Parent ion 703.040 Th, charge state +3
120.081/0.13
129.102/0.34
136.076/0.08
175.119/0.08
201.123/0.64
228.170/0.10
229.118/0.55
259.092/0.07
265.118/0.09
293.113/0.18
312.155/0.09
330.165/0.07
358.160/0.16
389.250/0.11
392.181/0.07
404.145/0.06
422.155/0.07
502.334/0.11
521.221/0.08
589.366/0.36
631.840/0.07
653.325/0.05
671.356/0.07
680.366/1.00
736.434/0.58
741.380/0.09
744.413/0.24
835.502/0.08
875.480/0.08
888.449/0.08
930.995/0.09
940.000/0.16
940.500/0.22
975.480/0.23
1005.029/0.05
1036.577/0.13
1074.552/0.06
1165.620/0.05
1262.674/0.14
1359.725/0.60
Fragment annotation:
120.081 → imm(F)
136.076 → imm(Y)
175.119 → y1
201.123 → a2
228.170 → int(VK)
229.118 → b2
259.092 → int(EE)
265.118 → int(EY-CO)
293.113 → int(EY)
330.165 → a3
358.160 → b3
389.250 → y3
392.181 → int(EYV)
404.145 → int(EEY-H2O)
422.155 → int(EEY)
502.334 → y4
521.221 → b4
589.366 → y5
631.840 → y12 2+
671.356 → y13-H2O 2+
680.366 → y13 2+
736.434 → y6
744.413 → y14 2+
835.502 → y7
875.480 → y16 2+
930.995 → y17-H2O 2+
940.000 → y17 2+
940.500 → y17 2+ M+1
1036.577 → y10
1165.620 → y11
1262.674 → y12
1359.725 → y13
Call: VEEYVKPPEGGSVFSIITR, 99%
Mods: none
Calculated mass: 2106.0997 Da
Cleavages seen: 14 of 18
Protein: P2X purinoceptor 2 (P2RX2, Q9UBL9)
Position in protein: 95-113
Organism: Homo sapiens
Precursor neutral mass: 2106.098 Da
Order not fixed by the main ion series: V1-E2, G10-S12, I17-T18

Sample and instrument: The sample was sourced from Homo sapiens. The experiment used HCD for fragmentation.